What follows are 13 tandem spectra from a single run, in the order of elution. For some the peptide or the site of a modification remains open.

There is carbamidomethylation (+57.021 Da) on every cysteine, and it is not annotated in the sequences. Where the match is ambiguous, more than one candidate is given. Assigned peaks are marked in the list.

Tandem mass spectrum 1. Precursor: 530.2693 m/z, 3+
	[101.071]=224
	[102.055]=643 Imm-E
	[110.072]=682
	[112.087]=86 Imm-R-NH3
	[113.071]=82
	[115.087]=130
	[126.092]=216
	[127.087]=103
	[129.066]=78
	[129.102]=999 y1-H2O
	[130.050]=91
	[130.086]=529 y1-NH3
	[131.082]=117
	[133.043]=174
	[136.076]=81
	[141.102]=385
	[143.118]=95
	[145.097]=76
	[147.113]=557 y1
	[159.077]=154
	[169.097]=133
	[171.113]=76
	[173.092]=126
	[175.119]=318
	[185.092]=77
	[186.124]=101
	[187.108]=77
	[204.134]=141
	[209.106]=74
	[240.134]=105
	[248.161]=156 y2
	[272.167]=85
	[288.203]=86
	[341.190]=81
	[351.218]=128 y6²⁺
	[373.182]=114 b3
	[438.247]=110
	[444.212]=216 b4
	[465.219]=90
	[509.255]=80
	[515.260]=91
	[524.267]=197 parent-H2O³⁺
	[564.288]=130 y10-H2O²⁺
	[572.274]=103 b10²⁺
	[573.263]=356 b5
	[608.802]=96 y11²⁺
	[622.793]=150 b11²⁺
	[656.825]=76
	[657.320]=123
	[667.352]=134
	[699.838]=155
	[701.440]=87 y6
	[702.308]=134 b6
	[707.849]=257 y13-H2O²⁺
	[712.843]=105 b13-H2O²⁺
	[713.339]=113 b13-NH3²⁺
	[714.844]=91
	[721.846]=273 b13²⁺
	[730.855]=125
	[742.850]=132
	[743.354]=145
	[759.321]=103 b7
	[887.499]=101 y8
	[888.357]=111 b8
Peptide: RSEAEEGEVRTPTK
Chance of being right: 99%

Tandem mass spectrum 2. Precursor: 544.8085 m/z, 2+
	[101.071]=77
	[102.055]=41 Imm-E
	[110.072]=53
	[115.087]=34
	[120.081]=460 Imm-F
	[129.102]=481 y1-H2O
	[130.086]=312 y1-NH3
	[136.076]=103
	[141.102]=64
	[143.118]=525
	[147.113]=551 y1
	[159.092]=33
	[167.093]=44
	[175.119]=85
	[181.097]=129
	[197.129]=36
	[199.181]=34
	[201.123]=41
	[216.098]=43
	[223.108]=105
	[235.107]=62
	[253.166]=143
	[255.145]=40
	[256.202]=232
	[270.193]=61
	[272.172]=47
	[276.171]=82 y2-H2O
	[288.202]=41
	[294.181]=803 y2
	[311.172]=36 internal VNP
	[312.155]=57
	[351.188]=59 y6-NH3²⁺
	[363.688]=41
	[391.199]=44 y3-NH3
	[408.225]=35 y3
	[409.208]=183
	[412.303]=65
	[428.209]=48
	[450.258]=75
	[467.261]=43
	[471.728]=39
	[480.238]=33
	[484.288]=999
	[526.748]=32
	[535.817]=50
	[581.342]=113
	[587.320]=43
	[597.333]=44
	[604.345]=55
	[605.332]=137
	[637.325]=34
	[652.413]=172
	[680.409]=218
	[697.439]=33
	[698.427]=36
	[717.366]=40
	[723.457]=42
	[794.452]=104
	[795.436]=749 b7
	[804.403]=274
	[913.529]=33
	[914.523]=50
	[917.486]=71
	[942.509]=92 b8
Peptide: KELVNPNFK
Chance of being right: 75%
Looks chimeric with: LRVDPVNFK (2+, m/z 544.32): 270.193 b2 | 484.288 b4 | 581.342 b5 | 604.345 y5 | 680.409 b6 | 794.452 b7

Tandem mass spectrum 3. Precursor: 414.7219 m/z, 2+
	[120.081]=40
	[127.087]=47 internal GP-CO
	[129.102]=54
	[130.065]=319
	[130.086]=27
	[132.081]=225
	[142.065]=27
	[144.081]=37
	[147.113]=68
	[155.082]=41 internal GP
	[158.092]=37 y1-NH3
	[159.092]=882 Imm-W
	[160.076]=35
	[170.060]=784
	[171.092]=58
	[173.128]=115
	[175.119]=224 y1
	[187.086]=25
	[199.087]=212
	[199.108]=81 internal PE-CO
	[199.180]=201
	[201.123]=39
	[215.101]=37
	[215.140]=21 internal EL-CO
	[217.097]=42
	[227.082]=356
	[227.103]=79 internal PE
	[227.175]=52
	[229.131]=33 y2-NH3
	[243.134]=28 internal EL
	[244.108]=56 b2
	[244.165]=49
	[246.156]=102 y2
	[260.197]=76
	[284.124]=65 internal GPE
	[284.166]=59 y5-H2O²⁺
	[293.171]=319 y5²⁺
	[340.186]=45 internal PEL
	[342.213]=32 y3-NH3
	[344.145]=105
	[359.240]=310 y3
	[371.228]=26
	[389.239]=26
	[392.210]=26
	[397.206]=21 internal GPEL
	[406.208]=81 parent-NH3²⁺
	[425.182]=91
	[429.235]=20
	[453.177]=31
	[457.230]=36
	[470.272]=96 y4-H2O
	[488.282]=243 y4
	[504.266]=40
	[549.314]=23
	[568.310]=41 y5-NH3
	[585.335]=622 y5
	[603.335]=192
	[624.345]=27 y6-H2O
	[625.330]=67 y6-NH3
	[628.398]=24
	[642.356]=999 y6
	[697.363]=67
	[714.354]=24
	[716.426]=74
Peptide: WGPELAR
Chance of being right: 99%

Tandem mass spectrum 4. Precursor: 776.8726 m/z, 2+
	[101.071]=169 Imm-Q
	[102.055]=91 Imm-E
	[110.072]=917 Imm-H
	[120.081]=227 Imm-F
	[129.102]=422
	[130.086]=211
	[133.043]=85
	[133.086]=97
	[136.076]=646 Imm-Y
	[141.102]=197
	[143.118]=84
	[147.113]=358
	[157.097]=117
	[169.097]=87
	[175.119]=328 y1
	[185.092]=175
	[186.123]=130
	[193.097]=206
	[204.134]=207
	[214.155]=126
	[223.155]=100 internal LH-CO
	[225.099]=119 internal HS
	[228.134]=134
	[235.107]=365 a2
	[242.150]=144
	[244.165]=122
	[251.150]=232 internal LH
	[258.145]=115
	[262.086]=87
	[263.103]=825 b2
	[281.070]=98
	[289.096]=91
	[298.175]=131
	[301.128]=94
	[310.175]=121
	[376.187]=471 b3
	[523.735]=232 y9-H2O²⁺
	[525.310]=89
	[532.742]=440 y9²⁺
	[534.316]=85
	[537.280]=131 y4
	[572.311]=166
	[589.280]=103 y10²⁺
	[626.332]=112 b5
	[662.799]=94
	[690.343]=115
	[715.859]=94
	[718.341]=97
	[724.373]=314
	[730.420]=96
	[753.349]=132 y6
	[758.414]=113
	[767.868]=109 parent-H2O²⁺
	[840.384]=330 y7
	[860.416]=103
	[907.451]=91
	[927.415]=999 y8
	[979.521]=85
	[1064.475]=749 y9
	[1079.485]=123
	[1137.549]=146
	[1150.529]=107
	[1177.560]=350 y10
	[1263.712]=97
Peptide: DFILHSSSEYAQR
Chance of being right: 99%

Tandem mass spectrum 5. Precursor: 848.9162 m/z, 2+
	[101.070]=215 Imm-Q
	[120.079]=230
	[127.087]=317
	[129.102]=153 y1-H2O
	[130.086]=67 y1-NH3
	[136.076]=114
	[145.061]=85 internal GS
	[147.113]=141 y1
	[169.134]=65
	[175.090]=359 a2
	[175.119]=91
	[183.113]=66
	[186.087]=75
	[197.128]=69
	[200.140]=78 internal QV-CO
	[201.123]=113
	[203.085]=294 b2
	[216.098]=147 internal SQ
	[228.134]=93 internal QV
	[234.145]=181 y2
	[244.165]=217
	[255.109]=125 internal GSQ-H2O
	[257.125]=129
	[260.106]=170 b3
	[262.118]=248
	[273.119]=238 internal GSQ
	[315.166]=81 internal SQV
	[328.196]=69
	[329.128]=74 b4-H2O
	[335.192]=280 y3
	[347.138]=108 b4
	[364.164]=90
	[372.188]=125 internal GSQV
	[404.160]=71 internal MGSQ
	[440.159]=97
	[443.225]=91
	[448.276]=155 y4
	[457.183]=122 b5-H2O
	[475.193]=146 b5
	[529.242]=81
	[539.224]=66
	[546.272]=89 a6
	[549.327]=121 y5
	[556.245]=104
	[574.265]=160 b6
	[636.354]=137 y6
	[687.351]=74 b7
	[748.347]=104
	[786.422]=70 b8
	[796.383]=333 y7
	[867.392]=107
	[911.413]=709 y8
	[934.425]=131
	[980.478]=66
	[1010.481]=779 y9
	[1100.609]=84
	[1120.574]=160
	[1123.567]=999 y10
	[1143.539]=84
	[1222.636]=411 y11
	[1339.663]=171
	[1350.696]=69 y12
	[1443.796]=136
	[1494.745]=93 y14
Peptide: AMGSQVLVDCSTLTSK
Chance of being right: 99%

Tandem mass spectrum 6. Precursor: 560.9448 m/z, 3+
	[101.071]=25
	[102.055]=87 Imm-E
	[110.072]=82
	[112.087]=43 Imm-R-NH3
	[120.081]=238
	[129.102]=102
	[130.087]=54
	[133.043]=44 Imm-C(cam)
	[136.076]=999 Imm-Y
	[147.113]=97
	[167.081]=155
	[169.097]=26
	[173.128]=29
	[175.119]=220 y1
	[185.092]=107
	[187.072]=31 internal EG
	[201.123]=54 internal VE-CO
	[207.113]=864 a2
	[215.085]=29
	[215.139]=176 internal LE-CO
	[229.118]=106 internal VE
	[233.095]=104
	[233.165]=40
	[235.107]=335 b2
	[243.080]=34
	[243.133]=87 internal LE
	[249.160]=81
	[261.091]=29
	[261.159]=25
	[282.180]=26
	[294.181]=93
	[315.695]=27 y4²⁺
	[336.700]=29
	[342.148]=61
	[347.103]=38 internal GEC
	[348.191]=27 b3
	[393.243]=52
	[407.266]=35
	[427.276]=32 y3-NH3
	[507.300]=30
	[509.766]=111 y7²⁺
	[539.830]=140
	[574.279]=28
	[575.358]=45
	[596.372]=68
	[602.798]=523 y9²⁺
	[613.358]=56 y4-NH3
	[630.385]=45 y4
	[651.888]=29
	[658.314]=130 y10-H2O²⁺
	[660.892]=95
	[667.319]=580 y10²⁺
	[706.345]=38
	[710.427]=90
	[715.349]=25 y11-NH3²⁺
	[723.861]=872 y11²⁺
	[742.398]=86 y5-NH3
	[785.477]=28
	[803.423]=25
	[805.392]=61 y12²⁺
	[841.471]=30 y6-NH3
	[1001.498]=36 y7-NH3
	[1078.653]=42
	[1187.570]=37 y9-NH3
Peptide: AYLEGECVEWLRR
Chance of being right: 99%

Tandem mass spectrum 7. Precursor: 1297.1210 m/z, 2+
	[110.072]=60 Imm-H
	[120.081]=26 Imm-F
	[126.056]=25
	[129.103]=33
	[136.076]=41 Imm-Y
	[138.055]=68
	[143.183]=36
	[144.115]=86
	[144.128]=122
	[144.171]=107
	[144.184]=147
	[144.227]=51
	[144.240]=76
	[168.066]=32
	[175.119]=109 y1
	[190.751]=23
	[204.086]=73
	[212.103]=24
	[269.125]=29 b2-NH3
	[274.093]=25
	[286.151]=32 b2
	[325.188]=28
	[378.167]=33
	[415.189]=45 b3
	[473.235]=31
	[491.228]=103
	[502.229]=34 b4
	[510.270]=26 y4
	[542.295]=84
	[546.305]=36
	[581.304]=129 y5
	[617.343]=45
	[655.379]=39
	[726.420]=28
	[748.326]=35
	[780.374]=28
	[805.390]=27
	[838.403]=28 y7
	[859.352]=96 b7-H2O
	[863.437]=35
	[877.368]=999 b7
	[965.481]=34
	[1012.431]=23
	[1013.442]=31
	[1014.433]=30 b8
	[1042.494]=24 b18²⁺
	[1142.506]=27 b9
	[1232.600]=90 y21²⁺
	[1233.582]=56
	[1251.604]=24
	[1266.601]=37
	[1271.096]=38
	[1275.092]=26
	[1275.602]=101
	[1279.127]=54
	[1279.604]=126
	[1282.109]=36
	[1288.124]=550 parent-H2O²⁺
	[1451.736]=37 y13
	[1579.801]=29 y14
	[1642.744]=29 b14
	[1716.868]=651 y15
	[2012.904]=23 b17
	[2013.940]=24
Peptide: ERESPYDHQSLQTALQEAFTSR
Chance of being right: 99%

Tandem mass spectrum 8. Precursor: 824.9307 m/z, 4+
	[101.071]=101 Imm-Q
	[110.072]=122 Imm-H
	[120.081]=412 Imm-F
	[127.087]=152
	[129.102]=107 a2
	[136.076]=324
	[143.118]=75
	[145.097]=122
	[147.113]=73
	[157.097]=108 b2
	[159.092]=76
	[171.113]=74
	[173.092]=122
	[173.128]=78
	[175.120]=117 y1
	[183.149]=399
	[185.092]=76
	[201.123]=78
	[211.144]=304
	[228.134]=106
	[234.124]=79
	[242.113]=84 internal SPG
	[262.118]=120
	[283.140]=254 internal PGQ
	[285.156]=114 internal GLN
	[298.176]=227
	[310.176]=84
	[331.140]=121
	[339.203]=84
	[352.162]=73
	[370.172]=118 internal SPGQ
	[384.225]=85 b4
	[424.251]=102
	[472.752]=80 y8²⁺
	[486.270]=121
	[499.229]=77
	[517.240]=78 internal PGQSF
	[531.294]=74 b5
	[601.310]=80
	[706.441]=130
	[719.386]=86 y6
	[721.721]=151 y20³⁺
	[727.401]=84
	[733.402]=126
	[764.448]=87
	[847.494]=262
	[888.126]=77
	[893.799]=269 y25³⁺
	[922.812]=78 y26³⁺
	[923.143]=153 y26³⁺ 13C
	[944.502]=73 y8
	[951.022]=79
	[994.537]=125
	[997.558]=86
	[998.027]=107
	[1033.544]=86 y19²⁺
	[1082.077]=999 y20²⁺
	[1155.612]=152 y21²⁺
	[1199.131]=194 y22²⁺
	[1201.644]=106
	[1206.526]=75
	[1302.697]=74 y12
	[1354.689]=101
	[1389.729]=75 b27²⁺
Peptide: VGLNFSPGQSFPASQAHLRVTASPQSLCALR
Chance of being right: 90%

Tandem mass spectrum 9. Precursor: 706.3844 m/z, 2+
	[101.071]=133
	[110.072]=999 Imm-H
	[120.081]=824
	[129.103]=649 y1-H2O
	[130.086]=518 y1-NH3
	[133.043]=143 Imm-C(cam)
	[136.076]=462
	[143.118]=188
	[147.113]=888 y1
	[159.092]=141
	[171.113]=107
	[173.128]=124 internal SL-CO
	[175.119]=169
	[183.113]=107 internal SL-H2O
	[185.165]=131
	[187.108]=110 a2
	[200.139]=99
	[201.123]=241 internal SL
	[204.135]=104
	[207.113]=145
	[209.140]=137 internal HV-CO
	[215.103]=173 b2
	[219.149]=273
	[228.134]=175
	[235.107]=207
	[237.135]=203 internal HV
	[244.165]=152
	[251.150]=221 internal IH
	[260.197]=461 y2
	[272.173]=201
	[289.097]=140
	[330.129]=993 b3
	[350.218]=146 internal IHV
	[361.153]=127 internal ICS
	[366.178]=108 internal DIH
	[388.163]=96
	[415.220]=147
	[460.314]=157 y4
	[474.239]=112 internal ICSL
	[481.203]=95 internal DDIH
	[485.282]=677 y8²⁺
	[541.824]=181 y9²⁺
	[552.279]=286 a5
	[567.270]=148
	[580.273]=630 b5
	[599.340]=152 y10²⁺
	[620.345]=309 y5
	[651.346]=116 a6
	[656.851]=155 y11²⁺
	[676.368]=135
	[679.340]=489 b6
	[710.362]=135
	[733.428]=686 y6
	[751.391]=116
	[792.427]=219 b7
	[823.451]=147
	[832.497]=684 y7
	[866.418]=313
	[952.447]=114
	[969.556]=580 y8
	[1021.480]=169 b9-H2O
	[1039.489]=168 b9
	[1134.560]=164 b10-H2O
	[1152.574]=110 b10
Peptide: VDDIHVICSLLK
Chance of being right: 99%

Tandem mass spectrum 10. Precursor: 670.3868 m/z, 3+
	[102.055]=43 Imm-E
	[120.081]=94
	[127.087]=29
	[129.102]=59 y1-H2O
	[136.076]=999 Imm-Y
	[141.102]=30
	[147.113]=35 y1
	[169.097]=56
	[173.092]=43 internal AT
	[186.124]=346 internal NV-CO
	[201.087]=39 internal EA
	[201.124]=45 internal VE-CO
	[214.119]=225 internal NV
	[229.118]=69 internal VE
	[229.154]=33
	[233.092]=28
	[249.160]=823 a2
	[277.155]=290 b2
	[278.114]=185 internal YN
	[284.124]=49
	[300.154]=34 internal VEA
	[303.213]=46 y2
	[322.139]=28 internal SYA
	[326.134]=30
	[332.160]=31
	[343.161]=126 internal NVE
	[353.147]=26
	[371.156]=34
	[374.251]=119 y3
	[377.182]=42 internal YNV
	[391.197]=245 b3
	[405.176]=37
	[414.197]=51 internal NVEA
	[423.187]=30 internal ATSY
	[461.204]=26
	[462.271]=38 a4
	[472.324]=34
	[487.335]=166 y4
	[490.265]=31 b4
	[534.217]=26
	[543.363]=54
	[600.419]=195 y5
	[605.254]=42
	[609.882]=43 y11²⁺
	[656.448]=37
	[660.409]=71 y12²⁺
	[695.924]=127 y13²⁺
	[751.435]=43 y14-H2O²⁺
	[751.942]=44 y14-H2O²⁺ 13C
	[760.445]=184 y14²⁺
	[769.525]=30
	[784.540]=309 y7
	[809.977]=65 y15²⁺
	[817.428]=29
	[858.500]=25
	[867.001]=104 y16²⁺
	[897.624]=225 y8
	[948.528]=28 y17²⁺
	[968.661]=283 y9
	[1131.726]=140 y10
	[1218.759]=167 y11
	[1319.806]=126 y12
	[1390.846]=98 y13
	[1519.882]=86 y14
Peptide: LYNVEATSYALLALLARK
Chance of being right: 99%

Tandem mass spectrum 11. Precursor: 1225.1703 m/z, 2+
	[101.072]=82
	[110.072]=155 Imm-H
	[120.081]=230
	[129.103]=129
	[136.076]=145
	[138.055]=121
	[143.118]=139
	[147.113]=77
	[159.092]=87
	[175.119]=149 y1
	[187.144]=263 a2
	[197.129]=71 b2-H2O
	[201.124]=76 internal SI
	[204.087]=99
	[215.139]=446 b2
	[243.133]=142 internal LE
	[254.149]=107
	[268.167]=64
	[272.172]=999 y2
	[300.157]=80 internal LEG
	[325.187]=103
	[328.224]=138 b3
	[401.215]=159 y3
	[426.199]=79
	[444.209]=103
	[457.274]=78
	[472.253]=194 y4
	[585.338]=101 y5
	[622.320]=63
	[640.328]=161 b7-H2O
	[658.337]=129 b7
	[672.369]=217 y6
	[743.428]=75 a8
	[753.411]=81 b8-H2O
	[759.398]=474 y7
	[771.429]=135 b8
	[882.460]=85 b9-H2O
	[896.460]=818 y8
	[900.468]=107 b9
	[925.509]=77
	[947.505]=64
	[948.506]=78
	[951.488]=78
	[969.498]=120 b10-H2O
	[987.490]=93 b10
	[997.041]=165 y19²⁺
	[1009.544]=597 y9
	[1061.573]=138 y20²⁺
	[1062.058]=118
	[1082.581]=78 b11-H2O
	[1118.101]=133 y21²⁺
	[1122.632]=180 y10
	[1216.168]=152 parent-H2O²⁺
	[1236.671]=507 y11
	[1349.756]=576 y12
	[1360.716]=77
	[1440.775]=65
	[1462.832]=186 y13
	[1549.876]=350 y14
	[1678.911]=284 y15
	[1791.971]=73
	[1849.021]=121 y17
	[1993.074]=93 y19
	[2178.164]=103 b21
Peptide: TLLEGSGLESIINIIHSSLAEPR
Chance of being right: 99%

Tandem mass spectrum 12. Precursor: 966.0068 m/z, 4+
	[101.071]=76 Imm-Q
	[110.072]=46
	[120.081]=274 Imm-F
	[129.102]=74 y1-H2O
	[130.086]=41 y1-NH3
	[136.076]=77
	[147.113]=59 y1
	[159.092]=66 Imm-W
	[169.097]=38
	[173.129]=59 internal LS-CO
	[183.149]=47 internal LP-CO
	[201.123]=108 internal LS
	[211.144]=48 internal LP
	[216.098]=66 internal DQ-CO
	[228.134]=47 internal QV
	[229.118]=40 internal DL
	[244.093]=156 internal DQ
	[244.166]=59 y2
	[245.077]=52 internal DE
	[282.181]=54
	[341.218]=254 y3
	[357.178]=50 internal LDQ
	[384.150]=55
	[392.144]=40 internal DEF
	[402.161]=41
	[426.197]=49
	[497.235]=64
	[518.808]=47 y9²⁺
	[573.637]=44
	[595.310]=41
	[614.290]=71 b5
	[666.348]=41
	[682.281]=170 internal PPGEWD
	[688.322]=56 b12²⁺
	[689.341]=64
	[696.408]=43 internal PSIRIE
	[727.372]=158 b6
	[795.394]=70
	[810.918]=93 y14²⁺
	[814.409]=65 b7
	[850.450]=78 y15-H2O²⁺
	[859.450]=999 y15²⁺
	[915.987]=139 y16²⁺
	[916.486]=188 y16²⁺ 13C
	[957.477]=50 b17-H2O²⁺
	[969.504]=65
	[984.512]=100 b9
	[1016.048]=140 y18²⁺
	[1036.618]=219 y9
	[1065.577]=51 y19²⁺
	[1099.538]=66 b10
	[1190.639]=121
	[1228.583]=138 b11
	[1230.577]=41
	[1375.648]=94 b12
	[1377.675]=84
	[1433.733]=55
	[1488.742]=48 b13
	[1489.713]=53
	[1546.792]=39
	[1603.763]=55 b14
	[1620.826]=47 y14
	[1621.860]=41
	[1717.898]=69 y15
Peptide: DRNDLLSGIDEFLDQVTVLPPGEWDPSIRIEPPK
Chance of being right: 90%

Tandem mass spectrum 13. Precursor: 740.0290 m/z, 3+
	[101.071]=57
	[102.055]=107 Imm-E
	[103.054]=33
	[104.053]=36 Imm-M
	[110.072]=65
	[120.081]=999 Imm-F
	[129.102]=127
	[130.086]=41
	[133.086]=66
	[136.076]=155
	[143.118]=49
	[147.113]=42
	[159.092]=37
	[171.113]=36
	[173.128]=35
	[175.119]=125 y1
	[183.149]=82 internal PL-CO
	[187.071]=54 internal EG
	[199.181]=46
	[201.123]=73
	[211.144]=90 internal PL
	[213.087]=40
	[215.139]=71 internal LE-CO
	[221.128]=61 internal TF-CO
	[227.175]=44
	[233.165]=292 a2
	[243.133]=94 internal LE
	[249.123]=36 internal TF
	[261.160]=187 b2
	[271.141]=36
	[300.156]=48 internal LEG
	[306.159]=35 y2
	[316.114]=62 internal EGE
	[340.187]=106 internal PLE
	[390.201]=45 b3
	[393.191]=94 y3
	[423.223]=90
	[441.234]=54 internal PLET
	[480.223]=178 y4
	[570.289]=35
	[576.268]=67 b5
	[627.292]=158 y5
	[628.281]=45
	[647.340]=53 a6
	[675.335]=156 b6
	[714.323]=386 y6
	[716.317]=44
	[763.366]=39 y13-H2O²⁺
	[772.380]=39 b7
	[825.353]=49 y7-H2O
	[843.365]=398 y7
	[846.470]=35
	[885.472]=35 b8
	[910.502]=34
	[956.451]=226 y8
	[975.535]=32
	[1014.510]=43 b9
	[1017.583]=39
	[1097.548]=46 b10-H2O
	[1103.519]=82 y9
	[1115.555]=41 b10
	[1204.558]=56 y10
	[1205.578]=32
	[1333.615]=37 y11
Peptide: FLEGEVPLETFLESFSSMR
Chance of being right: 99%

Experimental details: The study's record names Homo sapiens and Mus musculus. Conditions of this sample: strain: 4T1 (breast cancer cell line); material: exosomes from cell culture supernatant; extract: sequential ultracentrifugation, tryptic digest. Digestion protease: trypsin. Fragmentation = HCD.